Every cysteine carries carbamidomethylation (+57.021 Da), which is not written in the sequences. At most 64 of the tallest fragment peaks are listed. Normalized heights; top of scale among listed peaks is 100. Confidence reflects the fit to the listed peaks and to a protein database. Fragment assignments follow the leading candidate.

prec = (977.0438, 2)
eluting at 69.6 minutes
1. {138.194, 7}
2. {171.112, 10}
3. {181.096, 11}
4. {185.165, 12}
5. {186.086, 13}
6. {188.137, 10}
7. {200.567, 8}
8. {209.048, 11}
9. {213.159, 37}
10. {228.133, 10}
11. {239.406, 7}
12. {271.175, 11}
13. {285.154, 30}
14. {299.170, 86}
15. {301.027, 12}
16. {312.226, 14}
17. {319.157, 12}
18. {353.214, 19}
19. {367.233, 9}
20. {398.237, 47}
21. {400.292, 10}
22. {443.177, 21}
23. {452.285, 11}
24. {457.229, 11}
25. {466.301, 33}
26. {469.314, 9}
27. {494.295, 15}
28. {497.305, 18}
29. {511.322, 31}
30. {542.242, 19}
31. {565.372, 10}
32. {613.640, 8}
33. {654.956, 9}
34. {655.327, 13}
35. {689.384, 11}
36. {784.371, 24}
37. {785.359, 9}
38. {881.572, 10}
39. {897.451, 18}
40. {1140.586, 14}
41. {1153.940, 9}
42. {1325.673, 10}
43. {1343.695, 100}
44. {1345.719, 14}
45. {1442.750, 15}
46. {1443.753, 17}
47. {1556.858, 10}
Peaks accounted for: 319.16 [y3 +DGK], 689.38 [y6 +EIK], 1343.70 [y12], 1442.75 [y13 +V], 171.11 [b2 +LG], 299.17 [b3 +Q], 398.24 [b4 +V], 511.32 [b5 +L], 1325.67 [y12-H2O], 494.30 [b5-NH3], 271.18 [a3], 185.17 [internal VL-CO], 186.09 [internal GQ], 213.16 [internal VL], 228.13 [internal QV], 285.15 [internal GQV], 312.23 [internal VLV], 443.18 [internal PTED], 457.23 [internal EDVI], 542.24 [internal PTEDV], 655.33 [internal PTEDVI], 1443.75 [y13 isotope]
Shortlist:
  LGQVLVPTEDVIEIKDGK, 0.90
Modified residues: none; Calculated mass: 1952.0830 Da; Precursor error: -5.1 ppm; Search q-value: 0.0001; From protein: Transcription termination/antitermination protein NusG (nusG, A0A0K2G9J3); Protein positions: 35-52; Species: Nitrospira moscoviensis; Neutral mass: 1952.073 Da

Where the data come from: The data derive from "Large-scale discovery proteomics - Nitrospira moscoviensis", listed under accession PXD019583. Sample origin: Nitrospira moscoviensis. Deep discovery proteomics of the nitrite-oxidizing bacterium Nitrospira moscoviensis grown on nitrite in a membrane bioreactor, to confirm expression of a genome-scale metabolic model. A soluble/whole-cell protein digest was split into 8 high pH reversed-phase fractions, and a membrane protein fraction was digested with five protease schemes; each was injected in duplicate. Recorded for this sample: run type: fraction series; strain: M-1; genome: NZ_CP011801.1; material: cells; medium: NOB mineral salts medium with nitrite; setting: membrane bioreactor, steady state; extract: soluble protein fraction, high pH reversed-phase fractionated; fraction: high pH fraction 4. The peptides come from proteins digested with trypsin. Spectra were acquired on Q Exactive.